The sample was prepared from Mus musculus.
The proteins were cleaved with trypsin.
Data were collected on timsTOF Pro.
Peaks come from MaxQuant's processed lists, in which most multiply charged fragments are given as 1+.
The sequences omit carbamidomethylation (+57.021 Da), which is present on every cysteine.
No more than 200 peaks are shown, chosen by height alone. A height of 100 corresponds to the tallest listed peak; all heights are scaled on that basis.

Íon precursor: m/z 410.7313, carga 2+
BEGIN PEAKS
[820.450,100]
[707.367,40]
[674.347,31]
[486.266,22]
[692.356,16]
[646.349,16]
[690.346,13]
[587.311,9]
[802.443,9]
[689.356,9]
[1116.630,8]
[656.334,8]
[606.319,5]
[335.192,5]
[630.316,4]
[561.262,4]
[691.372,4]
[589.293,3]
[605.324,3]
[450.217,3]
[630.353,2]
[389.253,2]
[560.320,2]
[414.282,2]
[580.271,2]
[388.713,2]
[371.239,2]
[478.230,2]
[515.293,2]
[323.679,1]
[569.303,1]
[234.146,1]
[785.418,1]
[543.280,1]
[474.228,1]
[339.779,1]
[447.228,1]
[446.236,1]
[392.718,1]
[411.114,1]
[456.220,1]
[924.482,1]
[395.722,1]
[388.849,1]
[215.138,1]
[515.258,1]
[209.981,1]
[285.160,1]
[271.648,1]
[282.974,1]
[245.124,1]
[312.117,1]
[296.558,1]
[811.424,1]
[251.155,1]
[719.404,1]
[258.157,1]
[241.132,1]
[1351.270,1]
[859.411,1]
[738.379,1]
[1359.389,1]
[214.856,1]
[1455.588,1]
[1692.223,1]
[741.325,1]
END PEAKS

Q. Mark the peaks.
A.
- b2, 215.14
- y2, 234.15
- int(TR), 258.16
- y3, 335.19
- b3, 371.24
- y4, 450.22
- int(TRDT), 474.23
- b4, 486.27
- b5-H2O, 569.30
- b5, 587.31
- y5-NH3, 589.29
- y5, 606.32
- a6, 646.35
- b6-H2O, 656.33
- b6, 674.35
- y6-H2O, 689.36
- y6-NH3, 690.35
- y6, 707.37
- parent, 820.45

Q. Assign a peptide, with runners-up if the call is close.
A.
1. ITRDTSK	very high

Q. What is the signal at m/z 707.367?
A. It is y6 at m/z 707.367: the last 6 residues (TRDTSK), charge 1+.

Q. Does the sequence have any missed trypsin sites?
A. Yes: after R3 (1 in all).

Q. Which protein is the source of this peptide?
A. Ig heavy chain V region 36-60 (P01823), residues 69 to 75 (other genes whose proteins hold it: 82).

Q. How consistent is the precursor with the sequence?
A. Against the calculated m/z of 410.7298, the error is +3.7 ppm.